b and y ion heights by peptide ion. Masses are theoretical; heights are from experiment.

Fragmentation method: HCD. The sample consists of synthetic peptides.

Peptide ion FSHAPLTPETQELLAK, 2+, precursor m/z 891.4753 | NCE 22
147.113 / 11 <y1>
218.150 / 31 <y2>
331.234 / 16 <y3>
372.167 / 187 <b3>
443.204 / 716 <b4>
444.318 / 12 <y4>
540.257 / 14 <b5>
653.341 / 48 <b6>
669.820 / 16 <b12^2>
670.377 / 22 <y12^2>
705.896 / 49 <y13^2>
726.362 / 32 <b13^2>
754.388 / 127 <b7>
774.425 / 374 <y14^2>
782.904 / 28 <b14^2>
802.467 / 16 <y7>
817.941 / 36 <y15^2>
818.422 / 44 <b15^2>
980.484 / 8 <b9>
1028.562 / 216 <y9>
1129.610 / 63 <y10>
1242.694 / 21 <y11>
1338.632 / 14 <b12>
1339.747 / 1000 <y12>
1410.784 / 120 <y13>
1451.717 / 20 <b13>
1564.801 / 26 <b14>
1635.838 / 14 <b15>

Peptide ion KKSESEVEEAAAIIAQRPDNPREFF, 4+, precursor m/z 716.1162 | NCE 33
129.102 / 190 <b2^2>
166.086 / 99 <y1>
257.197 / 53 <b2>
313.155 / 27 <y2>
344.229 / 6 <b3>
345.177 / 36 <b6^2>
394.711 / 58 <b7^2>
442.197 / 5 <y3>
459.232 / 92 <b8^2>
473.272 / 39 <b4>
497.256 / 18 <y12^3>
511.241 / 7 <y8^2>
523.754 / 162 <b9^2>
559.272 / 202 <b10^2>
589.291 / 43 <y9^2>
594.791 / 143 <b11^2>
598.298 / 10 <y4>
614.330 / 10 <b17^3>
630.309 / 110 <b12^2>
653.320 / 128 <y10^2>
686.851 / 36 <b13^2>
688.839 / 566 <y11^2>
689.346 / 567 <b6>
695.351 / 79 <y5>
743.393 / 18 <b14^2>
745.381 / 1000 <y12^2>
755.389 / 11 <b21^3>
788.415 / 131 <b7>
801.923 / 629 <y13^2>
807.422 / 8 <b22^3>
809.394 / 294 <y6>
837.442 / 728 <y14^2>
872.960 / 543 <y15^2>
899.459 / 30 <b24^3>
908.479 / 293 <y16^2>
917.457 / 90 <b8>
973.000 / 165 <y17^2>
1021.474 / 77 <y8>
1037.521 / 83 <y18^2>
1046.500 / 53 <b9>
1117.537 / 38 <b10>
1188.574 / 19 <b11>
1259.611 / 32 <b12>
1259.614 / 32 <y22^2>

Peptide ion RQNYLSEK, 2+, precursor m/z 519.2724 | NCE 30
147.113 / 1000 <y1>
276.155 / 120 <y2>
363.187 / 189 <y3>
562.273 / 154 <b4>
675.357 / 350 <b5>
762.389 / 167 <b6>
891.432 / 476 <b7>

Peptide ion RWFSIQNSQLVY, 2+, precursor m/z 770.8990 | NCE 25
182.081 / 92 <y1>
281.150 / 216 <y2>
343.188 / 23 <b2>
394.234 / 28 <y3>
409.719 / 17 <b6^2>
466.741 / 102 <b7^2>
490.256 / 63 <b3>
510.257 / 156 <b8^2>
574.286 / 421 <b9^2>
577.288 / 25 <b4>
630.828 / 1000 <b10^2>
680.362 / 120 <b11^2>
690.372 / 221 <b5>
818.431 / 199 <b6>
851.426 / 17 <y7>
932.474 / 116 <b7>
1019.506 / 123 <b8>
1147.564 / 480 <b9>
1260.648 / 544 <b10>
1359.717 / 50 <b11>

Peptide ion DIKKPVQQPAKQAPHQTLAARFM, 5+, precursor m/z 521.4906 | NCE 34
150.058 / 317 <y1>
229.118 / 106 <b2>
297.127 / 69 <y2>
391.206 / 51 <y10^3>
405.221 / 62 <y7^2>
469.277 / 101 <b8^2>
478.281 / 50 <b13^3>
524.265 / 519 <y4>
537.779 / 80 <y9^2>
553.322 / 55 <b10^2>
556.318 / 95 <b15^3>
586.306 / 114 <y10^2>
595.302 / 1000 <y5>
599.004 / 110 <b16^3>
632.687 / 103 <b17^3>
707.046 / 120 <y19^3>
708.386 / 346 <y6>
716.917 / 86 <b13^2>
809.434 / 438 <y7>
833.946 / 175 <y15^2>
937.492 / 155 <y8>
1171.604 / 51 <y10>

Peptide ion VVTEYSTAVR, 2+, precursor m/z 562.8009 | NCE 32
175.119 / 75 <y1>
199.144 / 208 <b2>
274.187 / 17 <y2>
300.192 / 44 <b3>
345.224 / 32 <y3>
348.687 / 9 <y6^2>
429.234 / 22 <b4>
446.272 / 63 <y4>
533.304 / 230 <y5>
696.367 / 487 <y6>
825.410 / 235 <y7>
926.458 / 1000 <y8>
1025.526 / 62 <y9>

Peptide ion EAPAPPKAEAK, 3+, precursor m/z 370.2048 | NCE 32
147.113 / 114 <y1>
201.087 / 64 <b2>
209.618 / 8 <y4^2>
218.150 / 297 <y2>
273.666 / 8 <y5^2>
298.140 / 4 <b3>
322.192 / 219 <y6^2>
346.192 / 8 <b7^2>
347.193 / 45 <y3>
369.177 / 5 <b4>
370.719 / 1000 <y7^2>
381.711 / 5 <b8^2>
406.237 / 78 <y8^2>
418.230 / 200 <y4>
454.764 / 26 <y9^2>
546.325 / 100 <y5>
643.377 / 645 <y6>
691.377 / 11 <b7>
740.430 / 320 <y7>
762.414 / 4 <b8>
811.467 / 45 <y8>

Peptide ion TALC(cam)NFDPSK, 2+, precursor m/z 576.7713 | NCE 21
147.113 / 35 <y1>
173.092 / 491 <b2>
234.145 / 32 <y2>
286.176 / 190 <b3>
331.198 / 465 <y3>
434.187 / 59 <y7^2>
446.225 / 178 <y4>
490.729 / 1000 <y8^2>
526.247 / 97 <y9^2>
560.250 / 28 <b5>
593.293 / 89 <y5>
707.336 / 290 <y6>
822.345 / 211 <b7>
867.367 / 608 <y7>
980.451 / 575 <y8>
1006.430 / 29 <b9>
1051.488 / 27 <y9>

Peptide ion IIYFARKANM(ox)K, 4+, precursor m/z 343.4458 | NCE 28
147.113 / 146 <y1>
227.175 / 40 <b2>
294.148 / 43 <y2>
327.848 / 40 <y8^3>
382.203 / 124 <y9^3>
390.239 / 60 <b3>
408.191 / 29 <y3>
417.734 / 359 <y7^2>
479.228 / 43 <y4>
491.269 / 1000 <y8^2>
572.800 / 804 <y9^2>
607.323 / 48 <y5>
763.424 / 17 <y6>
834.461 / 27 <y7>

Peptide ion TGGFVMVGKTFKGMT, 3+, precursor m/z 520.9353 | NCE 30
120.066 / 1000 <y1>
159.076 / 325 <b2>
216.098 / 102 <b3>
251.106 / 27 <y2>
363.166 / 31 <b4>
436.222 / 75 <y4>
462.235 / 43 <b5>
484.765 / 84 <y9^2>
550.286 / 225 <y10^2>
583.291 / 37 <y5>
599.820 / 303 <y11^2>
673.354 / 109 <y12^2>
684.339 / 89 <y6>
701.865 / 332 <y13^2>
730.375 / 435 <y14^2>
812.433 / 43 <y7>
869.455 / 252 <y8>
968.523 / 141 <y9>
1099.564 / 135 <y10>

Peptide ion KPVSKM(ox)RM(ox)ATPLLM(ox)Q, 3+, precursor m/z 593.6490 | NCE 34
147.076 / 917 <y1>
226.155 / 96 <b2>
294.112 / 570 <y2>
325.223 / 86 <b3>
407.196 / 73 <y3>
412.255 / 34 <b4>
531.283 / 26 <b9^2>
581.807 / 235 <b10^2>
617.333 / 27 <y5>
630.334 / 56 <b11^2>
686.876 / 1000 <b12^2>
687.386 / 632 <b6>
743.418 / 655 <b13^2>
816.935 / 131 <b14^2>
1162.607 / 40 <b10>

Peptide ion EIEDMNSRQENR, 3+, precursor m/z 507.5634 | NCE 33
175.119 / 40 <y1>
243.134 / 21 <b2>
289.162 / 136 <y2>
351.686 / 18 <y5^2>
395.202 / 106 <y6^2>
418.204 / 22 <y3>
452.223 / 227 <y7^2>
517.743 / 466 <y8^2>
546.263 / 38 <y4>
575.257 / 606 <y9^2>
639.778 / 1000 <y10^2>
696.320 / 42 <y11^2>

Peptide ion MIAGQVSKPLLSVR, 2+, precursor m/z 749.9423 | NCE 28
175.119 / 148 <y1>
245.132 / 303 <b2>
274.187 / 43 <y2>
316.169 / 112 <b3>
361.219 / 113 <y3>
373.190 / 74 <b4>
474.303 / 38 <y4>
501.249 / 186 <b5>
563.851 / 75 <y10^2>
592.362 / 417 <y11^2>
600.317 / 189 <b6>
627.880 / 942 <y12^2>
684.440 / 1000 <y6>
687.349 / 46 <b7>
812.535 / 239 <y7>
815.444 / 82 <b8>
899.567 / 866 <y8>
998.636 / 505 <y9>
1025.581 / 26 <b10>
1126.694 / 100 <y10>
1138.665 / 29 <b11>
1183.716 / 242 <y11>
1254.753 / 343 <y12>

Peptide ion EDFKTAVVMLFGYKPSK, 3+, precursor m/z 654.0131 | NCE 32
147.113 / 233 <y1>
234.145 / 67 <y2>
245.077 / 73 <b2>
331.198 / 547 <y3>
340.192 / 55 <y6^2>
413.727 / 318 <y7^2>
445.735 / 76 <b8^2>
459.293 / 138 <y4>
470.269 / 125 <y8^2>
511.255 / 67 <b9^2>
535.789 / 63 <y9^2>
567.797 / 27 <b10^2>
585.323 / 40 <y10^2>
622.356 / 122 <y5>
670.376 / 36 <y12^2>
679.377 / 780 <y6>
692.325 / 131 <b6>
720.900 / 41 <y13^2>
751.373 / 25 <b13^2>
784.947 / 63 <y14^2>
791.393 / 332 <b7>
826.446 / 1000 <y7>
890.462 / 502 <b8>
939.530 / 355 <y8>
1021.502 / 319 <b9>
1070.570 / 139 <y9>
1134.586 / 47 <b10>
1169.639 / 40 <y10>
1440.792 / 32 <y13>